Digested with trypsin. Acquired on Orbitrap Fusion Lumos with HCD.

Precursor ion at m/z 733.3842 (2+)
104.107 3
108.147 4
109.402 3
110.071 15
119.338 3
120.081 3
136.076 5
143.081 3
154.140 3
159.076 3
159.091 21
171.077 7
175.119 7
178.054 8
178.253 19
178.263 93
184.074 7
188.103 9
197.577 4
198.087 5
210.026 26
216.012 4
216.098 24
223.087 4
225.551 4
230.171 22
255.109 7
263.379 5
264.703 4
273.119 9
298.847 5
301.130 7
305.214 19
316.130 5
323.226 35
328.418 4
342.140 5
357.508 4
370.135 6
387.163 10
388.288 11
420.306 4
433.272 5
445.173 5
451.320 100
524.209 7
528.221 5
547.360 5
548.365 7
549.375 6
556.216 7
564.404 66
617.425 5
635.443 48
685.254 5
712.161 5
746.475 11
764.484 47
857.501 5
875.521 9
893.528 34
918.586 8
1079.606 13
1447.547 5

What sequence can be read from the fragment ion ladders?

The 2+ precursor ion, m/z 733.3842, has neutral mass 1464.754 Da.

The y series goes from the C-terminus, and its starting value is water plus a proton (19.018):
y1 451.320: +432.302 = K(+304.21)
y2 564.404: +113.084 = L/I
y3 635.443: +71.039 = A
y4 764.484: +129.041 = E
y5 893.528: +129.044 = E
y6 1079.606: +186.078 = W
Subtracting the last y ion from MH+: 386.16 = unidentified residues

Beginning at a proton (1.007), read the b ions from the N-terminus:
b2 216.098: +215.091 = a gap, perhaps N + T, or Q + S
b3 273.119: +57.021 = G
b4 387.163: +114.044 = N

Combined: [215.091 Da]GNWEEALK[+304.2071]. These steps give only the mass of each gap. L is written for L/I.

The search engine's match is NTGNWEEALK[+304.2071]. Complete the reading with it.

NT weighs 215.091, for the gap of 215.091.
The peptide's calculated mass is 1464.753 Da.

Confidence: confident
What each peak is:
m/z 451.32: y1+
m/z 564.40: y2+
m/z 635.44: y3+
m/z 764.48: y4+
m/z 893.53: y5+
m/z 216.10: b2+
m/z 159.09: W immonium
m/z 305.21: tag ion
m/z 1079.61: y6+
m/z 746.48: y4-H2O+
m/z 387.16: b4+
m/z 273.12: b3+
m/z 188.10: a2+
m/z 875.52: y5-H2O+
m/z 556.22: b5-NH3+
m/z 255.11: b3-H2O+
m/z 301.13: int. NW
m/z 370.14: b4-NH3+
m/z 685.25: b6-NH3+
m/z 316.13: int. WE
m/z 445.17: int. WEE
m/z 198.09: b2-H2O+
m/z 159.08: int. TG